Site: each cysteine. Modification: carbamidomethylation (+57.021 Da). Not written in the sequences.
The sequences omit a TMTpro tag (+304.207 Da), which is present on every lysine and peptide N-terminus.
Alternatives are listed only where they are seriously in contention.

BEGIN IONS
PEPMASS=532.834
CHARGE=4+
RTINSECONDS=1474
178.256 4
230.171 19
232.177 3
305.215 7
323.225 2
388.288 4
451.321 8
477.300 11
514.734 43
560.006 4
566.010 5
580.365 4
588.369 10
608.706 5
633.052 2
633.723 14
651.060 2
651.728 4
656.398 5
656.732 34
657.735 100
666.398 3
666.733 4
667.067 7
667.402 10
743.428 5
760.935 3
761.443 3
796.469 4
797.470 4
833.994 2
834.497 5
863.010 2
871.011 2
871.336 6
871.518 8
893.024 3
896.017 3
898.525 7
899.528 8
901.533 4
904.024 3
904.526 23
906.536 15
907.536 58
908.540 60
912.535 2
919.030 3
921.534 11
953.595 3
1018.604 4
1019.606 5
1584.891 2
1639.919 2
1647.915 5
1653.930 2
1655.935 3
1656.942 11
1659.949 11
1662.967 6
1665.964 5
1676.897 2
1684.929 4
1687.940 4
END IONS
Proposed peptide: TKDKYEK, probability 0.90
Mods: only the fixed ones; Share of listed intensity explained: 8%; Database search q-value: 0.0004; From protein: Protein kinase C and casein kinase substrate in neurons protein 2 (Pacsin2, Q9WVE8); Protein's organism: Mus musculus; Observed mass: 2127.307 Da; Stretches of unproven order: T1-D3
Ion assignments:
mz,ion
305.22,tag ion
451.32,y1+
477.30,b3++
560.01,b6+++
580.37,y2+
588.37,y4++
743.43,y3+
953.60,b3+

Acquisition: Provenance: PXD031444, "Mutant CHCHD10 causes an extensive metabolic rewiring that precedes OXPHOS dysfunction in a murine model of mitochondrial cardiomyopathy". Sample organism: Mus musculus. The sample: material: heart. Proteins were cut into peptides with trypsin. Precursors were fragmented using HCD; instrument: Orbitrap Fusion Lumos.